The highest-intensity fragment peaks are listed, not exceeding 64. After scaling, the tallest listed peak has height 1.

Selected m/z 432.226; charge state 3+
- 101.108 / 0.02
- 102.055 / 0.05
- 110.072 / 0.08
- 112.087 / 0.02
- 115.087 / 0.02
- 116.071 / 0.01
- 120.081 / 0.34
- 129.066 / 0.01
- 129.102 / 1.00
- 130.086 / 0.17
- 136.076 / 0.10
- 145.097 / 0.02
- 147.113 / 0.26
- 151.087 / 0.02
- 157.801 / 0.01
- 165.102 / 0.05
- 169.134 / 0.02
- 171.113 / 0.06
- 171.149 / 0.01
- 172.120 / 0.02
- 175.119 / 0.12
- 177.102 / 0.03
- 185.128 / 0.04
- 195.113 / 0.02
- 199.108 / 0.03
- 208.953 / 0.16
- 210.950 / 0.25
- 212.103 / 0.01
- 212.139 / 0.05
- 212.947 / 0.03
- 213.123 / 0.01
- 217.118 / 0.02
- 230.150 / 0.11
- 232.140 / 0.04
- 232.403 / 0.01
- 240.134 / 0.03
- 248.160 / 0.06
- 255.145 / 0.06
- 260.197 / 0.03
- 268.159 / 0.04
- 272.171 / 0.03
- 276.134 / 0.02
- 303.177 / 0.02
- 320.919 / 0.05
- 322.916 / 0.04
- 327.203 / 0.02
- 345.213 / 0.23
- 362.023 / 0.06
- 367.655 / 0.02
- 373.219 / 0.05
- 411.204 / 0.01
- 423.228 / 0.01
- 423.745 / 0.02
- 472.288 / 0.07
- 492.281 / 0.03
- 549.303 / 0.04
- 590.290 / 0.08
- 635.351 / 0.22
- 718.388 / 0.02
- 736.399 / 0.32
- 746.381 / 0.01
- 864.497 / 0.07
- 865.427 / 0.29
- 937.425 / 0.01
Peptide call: KTKEDGSGFPTK [firm]
Mods: none | Molecular formula: C56H91N15O20 | Calculated mass: 1293.6565 Da | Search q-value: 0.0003 | Protein match: Ribosomal RNA processing protein 1 homolog B (Rrp1b, Q91YK2) | Protein positions: 236-247 | Protein's organism: Mus musculus | Stretches of unproven order: K1-T2, E4-S7
Explained peaks: a1+ = 101.11, immonium E = 102.06, y2-NH3++ = 116.07, immonium F = 120.08, y1-H2O+ = 129.10, y1-NH3+ = 130.09, y1+ = 147.11, b3-NH3++ = 171.11, b2-H2O+ = 212.14, b2-NH3+ = 213.12, b2+ = 230.15, y2+ = 248.16, y3-H2O+ = 327.20, y3+ = 345.21, y4+ = 492.28, y5+ = 549.30, y9+ = 937.43

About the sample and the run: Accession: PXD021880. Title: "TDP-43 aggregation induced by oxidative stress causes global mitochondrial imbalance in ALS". The sample originates from Mus musculus. Protease for the digest: trypsin. Spectra were acquired on Q Exactive HF. Fragments with a clear isotope pattern were recalculated as singly charged ions.